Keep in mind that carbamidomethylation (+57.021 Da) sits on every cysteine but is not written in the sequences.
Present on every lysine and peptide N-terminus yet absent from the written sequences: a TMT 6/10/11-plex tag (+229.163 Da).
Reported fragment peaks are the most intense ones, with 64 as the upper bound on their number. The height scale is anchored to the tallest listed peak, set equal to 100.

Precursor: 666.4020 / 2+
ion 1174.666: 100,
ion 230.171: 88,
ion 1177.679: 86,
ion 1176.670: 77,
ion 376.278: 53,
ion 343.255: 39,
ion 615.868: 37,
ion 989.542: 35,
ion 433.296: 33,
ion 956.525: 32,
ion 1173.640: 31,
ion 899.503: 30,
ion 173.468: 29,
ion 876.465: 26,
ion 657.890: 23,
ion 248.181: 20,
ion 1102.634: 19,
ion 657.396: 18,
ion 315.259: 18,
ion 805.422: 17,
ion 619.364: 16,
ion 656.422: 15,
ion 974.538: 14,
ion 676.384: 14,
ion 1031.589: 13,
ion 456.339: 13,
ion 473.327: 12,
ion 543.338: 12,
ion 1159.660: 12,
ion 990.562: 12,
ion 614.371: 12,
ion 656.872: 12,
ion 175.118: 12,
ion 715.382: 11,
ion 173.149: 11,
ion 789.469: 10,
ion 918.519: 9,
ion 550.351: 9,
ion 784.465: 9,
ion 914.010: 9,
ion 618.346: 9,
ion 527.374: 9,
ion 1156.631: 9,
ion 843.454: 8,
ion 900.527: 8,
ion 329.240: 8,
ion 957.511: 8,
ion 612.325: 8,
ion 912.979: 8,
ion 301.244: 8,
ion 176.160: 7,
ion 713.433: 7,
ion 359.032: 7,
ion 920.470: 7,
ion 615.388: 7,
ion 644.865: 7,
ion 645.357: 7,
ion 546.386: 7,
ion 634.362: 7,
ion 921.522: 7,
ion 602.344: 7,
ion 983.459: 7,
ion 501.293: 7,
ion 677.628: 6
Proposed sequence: IIAEGADGK 0.99
Monoisotopic mass: 1330.7862 Da
Precursor error: +2.4 ppm
Share of listed intensity explained: 41%
From protein: DnaJ homolog subfamily C member 2 (CHLRE_01g003376v5, Q6JX09)
Observed mass: 1330.789 Da
Stretches of unproven order: none
Assignments: 376.28 = y1, 433.30 = y2, 619.36 = y4, 676.38 = y5, 805.42 = y6, 876.47 = y7, 989.54 = y8, 343.26 = b1, 456.34 = b2, 527.37 = b3, 656.42 = b4, 713.43 = b5, 784.47 = b6, 899.50 = b7, 956.53 = b8, 602.34 = y4-NH3, 315.26 = a1, 657.40 = prec-H2O++, 657.89 = prec-NH3++, 230.17 = whole tag

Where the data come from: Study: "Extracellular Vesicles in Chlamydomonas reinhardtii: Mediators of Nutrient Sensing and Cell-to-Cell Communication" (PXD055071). Sample from Chlamydomonas reinhardtii. The sample: material: extracellular vesicles from culture medium. Proteins were proteolysed with trypsin. Peptides were fragmented with HCD and the spectra were recorded on Orbitrap Fusion.